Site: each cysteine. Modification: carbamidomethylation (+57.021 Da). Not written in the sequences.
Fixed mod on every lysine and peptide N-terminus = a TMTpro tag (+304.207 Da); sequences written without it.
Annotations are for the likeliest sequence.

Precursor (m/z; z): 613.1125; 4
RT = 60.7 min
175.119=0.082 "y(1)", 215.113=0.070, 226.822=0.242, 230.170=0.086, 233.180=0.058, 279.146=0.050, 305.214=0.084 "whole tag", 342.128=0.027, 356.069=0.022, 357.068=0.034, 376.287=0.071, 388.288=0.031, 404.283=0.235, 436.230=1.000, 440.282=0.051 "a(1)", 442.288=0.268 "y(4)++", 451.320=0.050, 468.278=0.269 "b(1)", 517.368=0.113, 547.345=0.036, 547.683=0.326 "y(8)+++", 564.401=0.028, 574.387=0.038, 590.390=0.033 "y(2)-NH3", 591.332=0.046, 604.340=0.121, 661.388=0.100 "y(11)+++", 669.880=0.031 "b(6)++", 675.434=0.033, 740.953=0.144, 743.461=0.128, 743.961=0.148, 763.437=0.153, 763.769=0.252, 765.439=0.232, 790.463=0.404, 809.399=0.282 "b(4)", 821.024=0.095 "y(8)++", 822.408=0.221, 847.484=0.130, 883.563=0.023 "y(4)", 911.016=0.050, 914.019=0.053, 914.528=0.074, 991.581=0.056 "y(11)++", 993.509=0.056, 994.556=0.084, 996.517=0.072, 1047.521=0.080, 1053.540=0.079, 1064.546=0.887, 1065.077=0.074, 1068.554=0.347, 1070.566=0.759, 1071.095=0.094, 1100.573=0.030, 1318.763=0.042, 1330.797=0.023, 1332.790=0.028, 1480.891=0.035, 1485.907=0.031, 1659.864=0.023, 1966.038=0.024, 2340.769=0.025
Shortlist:
1. YPEDPKLDYIKR (prob. 0.90)
Calculated monoisotopic mass: 2448.4198 Da
Share of listed intensity explained: 19%
Backbone bonds with an ion: 5 of 11
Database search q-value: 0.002
Precursor neutral mass: 2448.421 Da
Looks chimeric with: VLGTDGFGR (2+), giving 436.23 is y(4); 517.37 is b(2); 574.39 is b(3); 675.43 is b(4); 790.46 is b(5); 822.41 is y(8); 847.48 is b(6); 994.56 is b(7)

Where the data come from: Proteolysis was carried out with trypsin. Instrument of acquisition: Orbitrap Fusion Lumos.